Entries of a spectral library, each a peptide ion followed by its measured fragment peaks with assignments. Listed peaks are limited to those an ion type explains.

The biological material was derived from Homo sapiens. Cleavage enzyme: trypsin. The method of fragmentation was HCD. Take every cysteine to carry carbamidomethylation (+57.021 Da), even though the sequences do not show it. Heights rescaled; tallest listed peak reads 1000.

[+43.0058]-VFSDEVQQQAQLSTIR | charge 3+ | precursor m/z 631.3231
143.08: 832 = b1, 175.12: 255 = y1, 245.08: 135 = int. DE, 257.12: 215 = int. QQ, 290.15: 319 = b2, 332.11: 310 = int. SDE, 389.25: 319 = y3, 431.18: 214 = int. SDEV, 476.28: 666 = y4, 479.18: 304 = int. FSDE
513.79: 117 = y9-H2O 2+, 577.82: 120 = y10-H2O 2+, 578.32: 229 = y10-NH3 2+, 589.37: 750 = y5, 717.43: 599 = y6, 788.47: 1000 = y7, 916.53: 565 = y8, 1044.58: 542 = y9, 1155.62: 223 = y10-NH3, 1172.63: 318 = y10
Confidence: firm

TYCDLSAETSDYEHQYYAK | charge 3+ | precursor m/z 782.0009
129.10: 48 = y1-H2O, 130.09: 29 = y1-NH3, 136.08: 156 = imm Y, 147.11: 62 = y1, 237.12: 1000 = a2, 265.12: 282 = b2, 381.21: 48 = y3, 544.28: 44 = y4, 672.33: 60 = y5, 767.33: 54 = y12 2+
802.84: 52 = y13 2+, 803.35: 57 = y13 2+ M+1, 809.39: 71 = y6, 846.36: 180 = y14 2+, 902.91: 40 = y15 2+, 938.43: 63 = y7, 960.43: 49 = y16 2+, 1101.51: 69 = y8, 1216.51: 53 = y9, 1303.56: 134 = y10
1404.62: 143 = y11
Confidence: good